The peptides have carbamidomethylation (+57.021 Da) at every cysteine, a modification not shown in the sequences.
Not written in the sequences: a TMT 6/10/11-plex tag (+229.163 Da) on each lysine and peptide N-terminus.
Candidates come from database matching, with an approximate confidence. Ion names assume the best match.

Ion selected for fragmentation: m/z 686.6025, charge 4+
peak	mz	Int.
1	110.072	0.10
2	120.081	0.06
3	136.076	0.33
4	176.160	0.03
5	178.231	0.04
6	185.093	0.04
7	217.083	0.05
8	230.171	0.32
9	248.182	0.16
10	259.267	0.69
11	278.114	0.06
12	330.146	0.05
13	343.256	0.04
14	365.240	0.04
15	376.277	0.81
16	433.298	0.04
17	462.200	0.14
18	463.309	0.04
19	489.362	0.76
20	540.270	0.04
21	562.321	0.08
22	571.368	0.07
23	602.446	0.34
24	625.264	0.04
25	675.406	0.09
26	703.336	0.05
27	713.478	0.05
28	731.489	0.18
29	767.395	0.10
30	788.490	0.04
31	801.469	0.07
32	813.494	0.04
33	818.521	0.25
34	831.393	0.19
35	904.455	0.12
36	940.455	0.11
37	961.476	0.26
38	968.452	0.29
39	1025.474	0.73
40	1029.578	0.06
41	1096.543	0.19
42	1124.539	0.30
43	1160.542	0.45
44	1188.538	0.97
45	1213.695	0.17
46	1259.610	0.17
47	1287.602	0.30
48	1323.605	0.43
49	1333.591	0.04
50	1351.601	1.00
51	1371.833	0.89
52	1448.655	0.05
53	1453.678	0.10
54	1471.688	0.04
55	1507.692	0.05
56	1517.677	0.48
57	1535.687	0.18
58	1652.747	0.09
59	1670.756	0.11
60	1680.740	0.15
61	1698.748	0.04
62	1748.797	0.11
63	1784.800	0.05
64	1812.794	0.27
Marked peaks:
- y1+ +K, 376.277
- y2+ +L, 489.362
- y3+ +L, 602.446
- y4+ +E, 731.489
- y5+ +S, 818.521
- b2+ +YM[+15.9949], 540.270
- b3+ +Y, 703.336
- b4+ +Q, 831.393
- b5+ +H, 968.452
- b6+ +G, 1025.474
- b7+ +Y, 1188.538
- b8+ +Y, 1351.601
- b9+ +P, 1448.655
- b10+ +S, 1535.687
- b11+ +Y, 1698.748
- b12+ +N, 1812.794
- y4-H2O+, 713.478
- b4-CH4SO+, 767.395
- b5-CH4SO+, 904.455
- b6-CH4SO+, 961.476
- b7-CH4SO+, 1124.539
- b8-CH4SO+, 1287.602
- b8-H2O+, 1333.591
- b10-CH4SO+, 1471.688
- b10-H2O+, 1517.677
- b11-H2O+, 1680.740
- b12-CH4SO+, 1748.797
- a1+, 365.240
- a5+, 940.455
- a7+, 1160.542
- a8+, 1323.605
- a10+, 1507.692
- a11+, 1670.756
- a12+, 1784.800
- int. PS, 185.093
- int. SE, 217.083
- int. YN, 278.114
- int. PSYN, 462.200
- imm(H), 110.072
- imm(Y), 136.076
- intact tag, 230.171
Top candidate: YM[+15.9949]YQHGYYPSYNLSELLK (99%)
Precursor error: +1.4 ppm; Explained intensity: 76%; Bond coverage: 16 of 17; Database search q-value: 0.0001; Neutral mass: 2742.381 Da; Order taken from the database: Y1-M2

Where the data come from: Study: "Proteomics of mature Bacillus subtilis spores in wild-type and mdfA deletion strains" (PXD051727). Source organism: Bacillus subtilis PY79. Recorded for this sample: strain: PY79; material: mature spores; extract: high pH reversed-phase peptide fraction; fraction: 5. The digestion used trypsin. Acquired on Orbitrap Fusion.